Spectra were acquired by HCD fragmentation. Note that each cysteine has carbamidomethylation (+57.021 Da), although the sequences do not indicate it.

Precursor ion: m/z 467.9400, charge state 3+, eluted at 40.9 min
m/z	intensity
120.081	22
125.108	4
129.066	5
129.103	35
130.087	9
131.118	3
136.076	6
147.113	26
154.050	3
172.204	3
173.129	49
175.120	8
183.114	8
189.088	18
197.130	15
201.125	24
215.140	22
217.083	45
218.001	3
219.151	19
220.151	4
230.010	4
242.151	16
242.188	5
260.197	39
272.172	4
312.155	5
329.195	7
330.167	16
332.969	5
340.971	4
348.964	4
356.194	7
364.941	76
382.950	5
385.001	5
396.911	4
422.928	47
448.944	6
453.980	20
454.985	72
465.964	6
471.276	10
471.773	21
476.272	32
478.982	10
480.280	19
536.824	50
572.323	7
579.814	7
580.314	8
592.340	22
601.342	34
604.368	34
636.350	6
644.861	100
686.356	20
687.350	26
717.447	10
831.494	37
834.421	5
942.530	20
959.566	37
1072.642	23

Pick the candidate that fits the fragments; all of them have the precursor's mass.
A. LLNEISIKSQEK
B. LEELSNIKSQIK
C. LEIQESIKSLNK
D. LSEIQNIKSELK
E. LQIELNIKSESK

Candidate D.

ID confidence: almost certain, 99%
Assignments: 147.113 is y1 | 260.197 is y2 | 476.272 is y4 | 604.368 is y5 | 717.447 is y6 | 831.494 is y7 | 959.566 is y8 | 480.280 is y8(2+) | 1072.642 is y9 | 536.824 is y9(2+) | 601.342 is y10(2+) | 644.861 is y11(2+) | 201.125 is b2 | 330.167 is b3 | 129.103 is y1-H2O | 130.087 is y1-NH3 | 242.188 is y2-H2O | 942.530 is y8-NH3 | 471.276 is y8-H2O(2+) | 471.773 is y8-NH3(2+) | 592.340 is y10-H2O(2+) | 636.350 is y11-NH3(2+) | 183.114 is b2-H2O | 312.155 is b3-H2O | 173.129 is a2 | 189.088 is int SE-CO | 217.083 is int SE | 242.151 is int IQ | 356.194 is int IQN